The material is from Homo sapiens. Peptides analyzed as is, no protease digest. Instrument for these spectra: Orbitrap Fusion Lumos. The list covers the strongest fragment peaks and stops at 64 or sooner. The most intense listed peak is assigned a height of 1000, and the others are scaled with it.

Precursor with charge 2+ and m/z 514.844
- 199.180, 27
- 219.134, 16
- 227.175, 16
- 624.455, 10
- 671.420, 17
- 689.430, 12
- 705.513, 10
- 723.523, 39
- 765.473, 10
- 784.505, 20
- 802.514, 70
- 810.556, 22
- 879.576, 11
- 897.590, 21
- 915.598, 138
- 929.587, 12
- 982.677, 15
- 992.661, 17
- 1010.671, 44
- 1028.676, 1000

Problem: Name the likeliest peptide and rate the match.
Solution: ILIRKVSSL - 99%

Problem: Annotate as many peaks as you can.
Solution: 1028.676: precursor, 915.598: y_8, 802.514: y_7, 723.523: b_6, 199.180: a_2, 810.556: b_7, 897.590: b_8, 784.505: y_7-H2O, 671.420: y_6-H2O, 227.175: b_2, 219.134: y_2, 689.430: y_6, 879.576: b_8-H2O, 624.455: b_5, 705.513: b_6-H2O

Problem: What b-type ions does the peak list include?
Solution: b2, b5, b6, b7 and b8.